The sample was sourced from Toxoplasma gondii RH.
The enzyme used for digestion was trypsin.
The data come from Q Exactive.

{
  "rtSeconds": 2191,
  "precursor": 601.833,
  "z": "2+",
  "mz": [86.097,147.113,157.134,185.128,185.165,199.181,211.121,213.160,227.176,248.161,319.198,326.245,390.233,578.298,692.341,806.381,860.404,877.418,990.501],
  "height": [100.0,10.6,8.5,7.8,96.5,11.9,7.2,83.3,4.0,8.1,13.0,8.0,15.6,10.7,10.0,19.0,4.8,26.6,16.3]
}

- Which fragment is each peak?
  y1 +K 147.113, y2 +T 248.161, y3 +A 319.198, y4 +A 390.233, y6 +GM 578.298, y7 +N 692.341, y8 +N 806.381, y9 +A 877.418, y10 +I 990.501, b2 +VL 213.160, b3 +I 326.245, a2 185.165, int. IA-CO 157.134, int. IA 185.128, int. LI-CO 199.181, int. LI 227.176, Imm-L/I 86.097

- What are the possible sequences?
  {"VLIANNGMAATK": "99%"}

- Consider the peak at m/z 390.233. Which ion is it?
  That's y4 at m/z 390.233, in other words the last 4 residues (AATK), charge 1+.

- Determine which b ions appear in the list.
  b2 and b3.